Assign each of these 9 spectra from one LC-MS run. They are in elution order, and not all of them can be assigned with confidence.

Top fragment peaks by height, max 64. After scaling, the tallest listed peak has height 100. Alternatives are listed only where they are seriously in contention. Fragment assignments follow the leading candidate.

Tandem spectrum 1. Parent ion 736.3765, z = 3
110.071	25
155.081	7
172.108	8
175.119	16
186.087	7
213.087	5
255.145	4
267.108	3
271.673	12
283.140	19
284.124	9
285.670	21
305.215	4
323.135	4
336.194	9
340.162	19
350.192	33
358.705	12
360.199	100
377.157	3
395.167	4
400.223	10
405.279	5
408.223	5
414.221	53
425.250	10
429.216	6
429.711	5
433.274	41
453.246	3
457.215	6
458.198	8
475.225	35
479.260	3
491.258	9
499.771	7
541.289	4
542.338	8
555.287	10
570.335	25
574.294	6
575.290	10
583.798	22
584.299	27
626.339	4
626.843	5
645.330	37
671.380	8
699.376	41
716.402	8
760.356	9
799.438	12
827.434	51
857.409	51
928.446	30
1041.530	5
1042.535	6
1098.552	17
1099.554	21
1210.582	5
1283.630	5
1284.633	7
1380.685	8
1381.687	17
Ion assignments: 175.119 (y(1)), 360.199 (y(3)), 475.225 (y(4)), 574.294 (y(5)), 645.330 (y(6)), 760.356 (y(7)), 857.409 (y(8)), 928.446 (y(9)), 1041.530 (y(10)), 1098.552 (y(11)), 1283.630 (y(13)), 1380.685 (y(14)), 433.274 (b(1)), 570.335 (b(2)), 285.670 (b(2)^2+), 699.376 (b(3)), 350.192 (b(3)^2+), 827.434 (b(4)), 414.221 (b(4)^2+), 491.258 (b(6)^2+), 555.287 (b(7)^2+), 583.798 (b(8)^2+), 457.215 (y(4)-H2O), 458.198 (y(4)-NH3), 575.290 (b(8)-NH3^2+), 405.279 (a(1)), 542.338 (a(2)), 671.380 (a(3)), 799.438 (a(4)), 155.081 (int(PG)), 186.087 (int(GQ)), 213.087 (int(PD)), 267.108 (int(HE)), 283.140 (int(QPG)), 284.124 (int(APD)), 340.162 (int(PGQG)), 377.157 (int(HEQ-H2O)), 395.167 (int(HEQ)), 453.246 (int(PGQGI)), 110.071 (imm H), 305.215 (cleaved tag), 584.299 (b(8)^2+ 13C), 1042.535 (y(10) 13C), 1099.554 (y(11) 13C), 1284.633 (y(13) 13C)
Proposed sequence: [TMTpro]-QHEQPGQGIAPDAVN[Deamidated]GQR [99%]

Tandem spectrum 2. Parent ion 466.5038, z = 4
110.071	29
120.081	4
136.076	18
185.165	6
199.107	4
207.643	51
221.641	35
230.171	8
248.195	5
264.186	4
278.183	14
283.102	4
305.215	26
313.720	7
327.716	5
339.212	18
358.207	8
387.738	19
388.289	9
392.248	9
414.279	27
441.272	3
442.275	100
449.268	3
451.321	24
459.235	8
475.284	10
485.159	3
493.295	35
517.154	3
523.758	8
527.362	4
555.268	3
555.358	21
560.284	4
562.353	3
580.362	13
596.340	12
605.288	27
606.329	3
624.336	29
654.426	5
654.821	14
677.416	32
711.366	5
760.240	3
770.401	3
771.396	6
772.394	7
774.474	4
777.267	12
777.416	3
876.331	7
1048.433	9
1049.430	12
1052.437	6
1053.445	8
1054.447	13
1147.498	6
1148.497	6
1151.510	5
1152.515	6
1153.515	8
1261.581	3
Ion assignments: 451.321 (y(1)), 459.235 (y(5)^2+), 523.758 (y(6)^2+), 605.288 (y(7)^2+), 654.821 (y(8)^2+), 711.366 (y(9)^2+), 442.275 (b(1)), 221.641 (b(1)^2+), 555.358 (b(2)), 278.183 (b(2)^2+), 654.426 (b(3)), 327.716 (b(3)^2+), 414.279 (a(1)), 527.362 (a(2)), 517.154 (int(YESD[Cation:Na])), 110.071 (imm H), 136.076 (imm Y), 305.215 (cleaved tag)
Proposed sequence: [TMTpro]-HLVYESDQNK[TMTpro], carrying a sodium ion in place of a proton (+21.982 Da) at an undetermined site [80%]

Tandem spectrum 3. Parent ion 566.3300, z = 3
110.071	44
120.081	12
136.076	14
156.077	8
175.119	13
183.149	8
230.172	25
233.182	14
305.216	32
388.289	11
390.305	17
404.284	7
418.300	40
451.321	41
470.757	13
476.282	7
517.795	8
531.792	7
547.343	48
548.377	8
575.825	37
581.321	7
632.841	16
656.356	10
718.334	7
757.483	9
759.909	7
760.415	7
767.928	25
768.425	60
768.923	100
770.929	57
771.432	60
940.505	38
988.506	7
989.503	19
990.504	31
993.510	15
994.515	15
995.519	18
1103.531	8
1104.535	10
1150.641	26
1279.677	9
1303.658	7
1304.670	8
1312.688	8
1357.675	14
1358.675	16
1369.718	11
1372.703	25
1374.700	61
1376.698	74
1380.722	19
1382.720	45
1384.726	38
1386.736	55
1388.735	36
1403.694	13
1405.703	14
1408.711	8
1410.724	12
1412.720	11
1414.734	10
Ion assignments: 451.321 (y(1)), 548.377 (y(2)), 940.505 (y(6)), 470.757 (y(6)^2+), 1150.641 (y(8)), 575.825 (y(8)^2+), 1279.677 (y(9)), 418.300 (b(1)), 547.343 (b(2)), 757.483 (b(4)), 768.425 (y(4)-H2O), 390.305 (a(1)), 305.216 (cleaved tag)
Proposed sequence: [TMTpro]-IEPIPGESPK[TMTpro] with a sodium ion in place of a proton (+21.982 Da) (unlocalised) [90%]

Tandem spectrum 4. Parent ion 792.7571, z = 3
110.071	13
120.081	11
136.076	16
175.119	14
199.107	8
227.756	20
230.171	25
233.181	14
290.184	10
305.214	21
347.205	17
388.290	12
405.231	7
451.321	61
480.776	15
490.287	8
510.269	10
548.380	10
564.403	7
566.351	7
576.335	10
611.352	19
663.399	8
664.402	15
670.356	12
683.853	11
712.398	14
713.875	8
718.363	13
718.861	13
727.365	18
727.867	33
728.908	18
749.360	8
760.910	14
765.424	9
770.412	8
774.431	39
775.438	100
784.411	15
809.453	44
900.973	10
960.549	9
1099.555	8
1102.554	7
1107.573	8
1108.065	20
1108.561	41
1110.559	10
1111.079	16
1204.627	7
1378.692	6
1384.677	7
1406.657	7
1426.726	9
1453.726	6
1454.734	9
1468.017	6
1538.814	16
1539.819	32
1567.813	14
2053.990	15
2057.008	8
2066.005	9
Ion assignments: 451.321 (y(1)), 611.352 (y(2)), 712.398 (y(3)), 809.453 (y(4)), 405.231 (y(4)^2+), 576.335 (b(3)), 960.549 (b(6)), 480.776 (b(6)^2+), 683.853 (b(9)^2+), 1453.726 (b(10)), 727.365 (b(10)^2+), 718.363 (b(10)-H2O^2+), 718.861 (b(10)-NH3^2+), 136.076 (imm Y), 305.214 (cleaved tag), 727.867 (b(10)^2+ 13C), 1454.734 (b(10) 13C)
Proposed sequence: [TMTpro]-GVDRIDENYSLPTC[Carbamidomethyl]K[TMTpro] isolated at M+1 [98%]

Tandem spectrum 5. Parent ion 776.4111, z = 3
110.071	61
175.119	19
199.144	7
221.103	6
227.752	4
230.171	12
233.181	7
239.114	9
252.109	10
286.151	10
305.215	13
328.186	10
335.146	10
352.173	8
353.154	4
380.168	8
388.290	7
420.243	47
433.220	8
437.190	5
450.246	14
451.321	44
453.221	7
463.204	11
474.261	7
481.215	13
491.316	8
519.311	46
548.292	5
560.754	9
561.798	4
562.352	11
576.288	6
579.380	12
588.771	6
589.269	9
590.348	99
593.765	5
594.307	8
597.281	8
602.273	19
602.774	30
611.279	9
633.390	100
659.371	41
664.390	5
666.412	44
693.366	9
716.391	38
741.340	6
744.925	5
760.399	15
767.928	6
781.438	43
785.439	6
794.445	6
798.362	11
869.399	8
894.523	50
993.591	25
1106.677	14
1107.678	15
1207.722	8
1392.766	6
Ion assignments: 451.321 (y(1)), 579.380 (y(2)), 666.412 (y(3)), 781.438 (y(4)), 894.523 (y(5)), 993.591 (y(6)), 1106.677 (y(7)), 1207.722 (y(8)), 420.243 (b(1)), 519.311 (b(2)), 590.348 (b(3)), 741.340 (b(4)), 798.362 (b(5)), 869.399 (b(6)), 560.754 (b(8)^2+), 611.279 (b(9)^2+), 785.439 (y(12)-NH3^2+), 602.273 (b(9)-H2O^2+), 491.316 (a(2)), 562.352 (a(3)), 221.103 (int(HT-H2O)), 239.114 (int(HT)), 252.109 (int(NH)), 328.186 (int(VLD)), 380.168 (int(GANH)), 110.071 (imm H), 305.215 (cleaved tag), 1107.678 (y(7) 13C)
Proposed sequence: [TMTpro]-DVAC[Trioxidation]GANHTLVLDSQK[TMTpro] [90%]

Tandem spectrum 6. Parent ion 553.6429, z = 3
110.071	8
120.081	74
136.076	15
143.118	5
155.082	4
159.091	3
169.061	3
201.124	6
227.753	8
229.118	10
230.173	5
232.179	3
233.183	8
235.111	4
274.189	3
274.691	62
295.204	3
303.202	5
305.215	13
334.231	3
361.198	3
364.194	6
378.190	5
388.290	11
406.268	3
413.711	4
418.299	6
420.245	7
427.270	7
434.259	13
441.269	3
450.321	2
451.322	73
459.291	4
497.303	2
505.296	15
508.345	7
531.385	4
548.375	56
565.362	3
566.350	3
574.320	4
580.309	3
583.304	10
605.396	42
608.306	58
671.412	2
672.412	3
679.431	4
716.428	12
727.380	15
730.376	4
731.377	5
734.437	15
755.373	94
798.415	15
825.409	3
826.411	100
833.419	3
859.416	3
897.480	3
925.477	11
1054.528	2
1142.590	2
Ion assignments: 451.322 (y(1)), 548.375 (y(2)), 274.691 (y(2)^2+), 605.396 (y(3)), 303.202 (y(3)^2+), 734.437 (y(4)), 434.259 (b(1)), 505.296 (b(2)), 608.306 (b(3)), 755.373 (b(4)), 826.411 (b(5)), 925.477 (b(6)), 1054.528 (b(7)), 716.428 (y(4)-H2O), 580.309 (a(3)), 727.380 (a(4)), 798.415 (a(5)), 897.480 (a(6)), 155.082 (int(GP)), 201.124 (int(VE-CO)), 229.118 (int(VE)), 120.081 (imm F), 305.215 (cleaved tag)
Proposed sequence: [TMTpro]-EACFAVEGPK[TMTpro] [99%]

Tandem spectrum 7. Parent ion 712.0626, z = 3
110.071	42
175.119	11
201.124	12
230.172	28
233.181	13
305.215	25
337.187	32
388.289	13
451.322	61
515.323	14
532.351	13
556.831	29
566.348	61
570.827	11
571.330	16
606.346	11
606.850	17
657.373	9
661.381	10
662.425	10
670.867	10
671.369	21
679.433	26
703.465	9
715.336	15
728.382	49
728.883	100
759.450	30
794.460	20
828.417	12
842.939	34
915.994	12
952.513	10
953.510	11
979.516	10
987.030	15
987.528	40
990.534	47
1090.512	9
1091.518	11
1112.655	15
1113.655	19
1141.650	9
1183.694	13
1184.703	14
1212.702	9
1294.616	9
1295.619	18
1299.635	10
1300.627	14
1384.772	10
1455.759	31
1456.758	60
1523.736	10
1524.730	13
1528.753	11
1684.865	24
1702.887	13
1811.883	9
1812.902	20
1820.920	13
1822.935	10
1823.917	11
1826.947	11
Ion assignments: 451.322 (y(1)), 566.348 (y(2)), 679.433 (y(3)), 794.460 (y(4)), 532.351 (b(2)), 570.827 (b(8)^2+), 606.346 (b(9)^2+), 670.867 (b(10)^2+), 1455.759 (b(11)), 728.382 (b(11)^2+), 515.323 (b(2)-NH3), 759.450 (b(4)-NH3), 953.510 (b(6)-NH3), 305.215 (cleaved tag)
Proposed sequence: [TMTpro]-ARPFPD[Dehydrated]GLAEDIDK[TMTpro] [85%]

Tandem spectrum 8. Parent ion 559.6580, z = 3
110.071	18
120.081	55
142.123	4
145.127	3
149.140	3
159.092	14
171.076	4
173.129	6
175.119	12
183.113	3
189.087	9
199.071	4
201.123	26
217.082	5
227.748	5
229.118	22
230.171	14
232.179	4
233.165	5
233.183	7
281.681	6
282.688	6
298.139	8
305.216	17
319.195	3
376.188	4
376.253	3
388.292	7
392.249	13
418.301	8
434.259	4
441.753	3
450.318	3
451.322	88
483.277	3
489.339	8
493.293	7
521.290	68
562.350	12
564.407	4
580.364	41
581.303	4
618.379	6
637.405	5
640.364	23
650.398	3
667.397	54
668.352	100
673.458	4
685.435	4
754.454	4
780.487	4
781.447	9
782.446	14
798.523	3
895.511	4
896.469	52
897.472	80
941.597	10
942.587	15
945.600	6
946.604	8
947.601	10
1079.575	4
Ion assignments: 451.322 (y(1)), 580.364 (y(2)), 667.397 (y(3)), 780.487 (y(4)), 895.511 (y(5)), 392.249 (b(1)), 521.290 (b(2)), 668.352 (b(3)), 781.447 (b(4)), 896.469 (b(5)), 562.350 (y(2)-H2O), 281.681 (y(2)-H2O^2+), 493.293 (a(2)), 640.364 (a(3)), 173.129 (int(LS-CO)), 183.113 (int(LS-H2O)), 189.087 (int(SE-CO)), 199.071 (int(SE-H2O)), 201.123 (int(LS)), 217.082 (int(SE)), 229.118 (int(ID)), 376.188 (int(FID)), 120.081 (imm F), 305.216 (cleaved tag), 782.446 (b(4) 13C), 897.472 (b(5) 13C)
Proposed sequence: [TMTpro]-SEFIDLSEK[TMTpro] isolated at M+1 [90%]

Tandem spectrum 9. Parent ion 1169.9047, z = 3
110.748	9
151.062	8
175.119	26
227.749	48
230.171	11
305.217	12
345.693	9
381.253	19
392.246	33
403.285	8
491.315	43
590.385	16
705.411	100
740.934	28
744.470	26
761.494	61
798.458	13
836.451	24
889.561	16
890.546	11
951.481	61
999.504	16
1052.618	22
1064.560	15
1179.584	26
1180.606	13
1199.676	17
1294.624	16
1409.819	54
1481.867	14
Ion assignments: 175.119 (y(1)), 761.494 (y(4)), 381.253 (y(4)^2+), 889.561 (y(5)), 1052.618 (y(6)), 1199.676 (y(7)), 1409.819 (y(9)), 740.934 (y(10)^2+), 392.246 (b(1)), 491.315 (b(2)), 590.385 (b(3)), 705.411 (b(4)), 836.451 (b(5)), 951.481 (b(6)), 1064.560 (b(7)), 1179.584 (b(8)), 1294.624 (b(9)), 744.470 (y(4)-NH3), 305.217 (cleaved tag)
Proposed sequence: [TMTpro]-SVVDMDLDDTDDGDDNAPLFYQPGK[TMTpro]R isolated at M+1 [65%]; [TMTpro]-SVVDMDLDDTDDGDDN[Deamidated]APLFYQPGK[TMTpro]R [30%]
Either deamidation, or the instrument picked a heavier isotope.

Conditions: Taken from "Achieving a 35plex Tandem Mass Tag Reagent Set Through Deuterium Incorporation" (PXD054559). Taxon: Homo sapiens. The sample: material: cells. Protein digestion was performed with trypsin. Fragment ions were generated by HCD.